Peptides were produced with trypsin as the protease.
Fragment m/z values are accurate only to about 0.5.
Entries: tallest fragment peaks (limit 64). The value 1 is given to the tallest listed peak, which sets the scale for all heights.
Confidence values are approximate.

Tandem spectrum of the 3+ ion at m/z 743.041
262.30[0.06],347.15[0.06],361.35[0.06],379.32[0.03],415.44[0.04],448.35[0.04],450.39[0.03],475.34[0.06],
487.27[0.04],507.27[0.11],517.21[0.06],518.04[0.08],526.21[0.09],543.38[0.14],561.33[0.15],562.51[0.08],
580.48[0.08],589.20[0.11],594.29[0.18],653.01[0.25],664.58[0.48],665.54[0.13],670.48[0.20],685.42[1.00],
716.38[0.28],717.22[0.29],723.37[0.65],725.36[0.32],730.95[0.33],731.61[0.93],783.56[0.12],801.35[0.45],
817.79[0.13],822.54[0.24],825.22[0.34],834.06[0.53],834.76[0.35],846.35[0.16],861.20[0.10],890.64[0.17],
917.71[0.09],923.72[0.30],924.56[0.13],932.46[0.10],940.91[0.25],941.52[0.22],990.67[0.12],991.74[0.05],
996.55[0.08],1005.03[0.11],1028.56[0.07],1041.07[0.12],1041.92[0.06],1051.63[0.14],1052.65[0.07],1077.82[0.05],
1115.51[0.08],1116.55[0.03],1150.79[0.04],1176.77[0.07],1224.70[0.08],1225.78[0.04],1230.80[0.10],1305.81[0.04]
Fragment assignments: 379.32 -> y3+ +MTK; 450.39 -> y4+ +A; 507.27 -> y5+ +G; 594.29 -> y6+ +S; 723.37 -> y7+ +E; 822.54 -> y8+ +V; 923.72 -> y9+ +T; 1051.63 -> y10+ +Q; 526.21 -> y10++; 1150.79 -> y11+ +V; 834.06 -> y15++; 890.64 -> y16++ +L; 940.91 -> y17++ +T; 1005.03 -> y18++ +Q; 670.48 -> y18+++; 347.15 -> b3+ +FAQ; 448.35 -> b4+ +T; 561.33 -> b5+ +L; 917.71 -> b8+ +EKV; 1077.82 -> b9+ +C[Carbamidomethyl]; 1176.77 -> b10+ +V; 589.20 -> b10++; 653.01 -> b11++ +Q; 817.79 -> b14++ +TVE; 861.20 -> b15++ +S; 990.67 -> b18++ +GAM; 361.35 -> y3-H2O+; 543.38 -> b5-H2O+; 924.56 -> y9+ isotope; 1052.65 -> y10+ isotope
ID: FAQTLEKVC[Carbamidomethyl]VQTVESGAMTK
Probability correct: 99%
Chemical formula: C95H159N25O32S2
Monoisotopic mass: 2226.1024 Da
Share of listed intensity explained: 41%
Bond coverage: 15 of 19
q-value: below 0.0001
Precursor neutral mass: 2226.101 Da